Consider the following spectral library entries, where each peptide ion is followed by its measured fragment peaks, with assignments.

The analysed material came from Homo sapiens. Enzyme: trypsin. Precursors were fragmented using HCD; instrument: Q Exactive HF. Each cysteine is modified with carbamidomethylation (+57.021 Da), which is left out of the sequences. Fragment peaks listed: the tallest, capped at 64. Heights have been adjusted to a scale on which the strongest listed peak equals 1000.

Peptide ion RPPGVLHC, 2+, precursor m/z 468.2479
102.055 | 89
104.053 | 100
110.072 | 1000 Imm-H
120.081 | 52
127.087 | 116
129.102 | 323
130.086 | 185
133.043 | 77 Imm-C(cam)
136.076 | 208
143.118 | 101
147.113 | 249
155.082 | 101
157.109 | 51
158.101 | 108
171.113 | 142
175.119 | 133
179.048 | 248 y1
183.113 | 46
195.077 | 45
200.103 | 74
201.124 | 67
203.121 | 288
209.105 | 93
212.103 | 63
213.087 | 52
216.980 | 107
231.097 | 46
232.140 | 111
235.146 | 53
241.082 | 52
258.145 | 57
260.197 | 70
310.177 | 72
313.146 | 54
313.647 | 55
316.107 | 182 y2
322.188 | 65
327.135 | 68
365.230 | 48
374.170 | 56
379.226 | 78 b7++
382.682 | 445
388.233 | 56
411.194 | 62
438.236 | 61
446.236 | 45
479.310 | 55 a5
497.714 | 55
507.302 | 94 b5
553.260 | 107
575.275 | 75
592.393 | 198 a6
620.387 | 411 b6
667.305 | 213
676.386 | 44
704.319 | 215
729.451 | 54 a7
735.409 | 59
757.446 | 112 b7
764.356 | 165
779.384 | 47 y7
780.436 | 67
803.383 | 71
821.379 | 338
How sure: high

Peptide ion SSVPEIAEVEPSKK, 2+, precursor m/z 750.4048
101.071 | 89
102.055 | 90 Imm-E
104.053 | 95
110.071 | 128
115.087 | 71
120.081 | 138
129.102 | 296 y1-H2O
130.086 | 81 y1-NH3
136.076 | 684
147.112 | 217 y1
159.092 | 168
173.128 | 65
175.072 | 137 b2
175.119 | 168
199.107 | 213
201.087 | 69
201.123 | 113
216.740 | 235
227.102 | 604
228.134 | 73
229.118 | 109
233.095 | 214
243.133 | 76
246.180 | 122
249.160 | 622
256.129 | 405 b3-H2O
261.090 | 585
272.172 | 133
277.154 | 227
288.120 | 70
303.281 | 90
313.186 | 119 int. PSK
340.186 | 246 int. PEI
374.174 | 96
400.228 | 120
401.203 | 74
411.224 | 86 int. PEIA
443.199 | 64
446.294 | 72
459.293 | 385 y4
540.267 | 80 int. PEIAE
588.332 | 107 y5
613.834 | 1000 y11++
639.337 | 63 int. PEIAEV
656.436 | 151
661.287 | 90
687.403 | 136 y6
706.374 | 215
726.389 | 919
757.485 | 145
768.367 | 123
816.447 | 169 y7
839.477 | 229
840.466 | 77
887.485 | 470 y8
968.511 | 235
1000.571 | 371 y9
1001.556 | 117
1039.549 | 222
1045.512 | 110
1126.583 | 457
1129.617 | 187 y10
1226.663 | 793 y11
1239.657 | 97
How sure: very high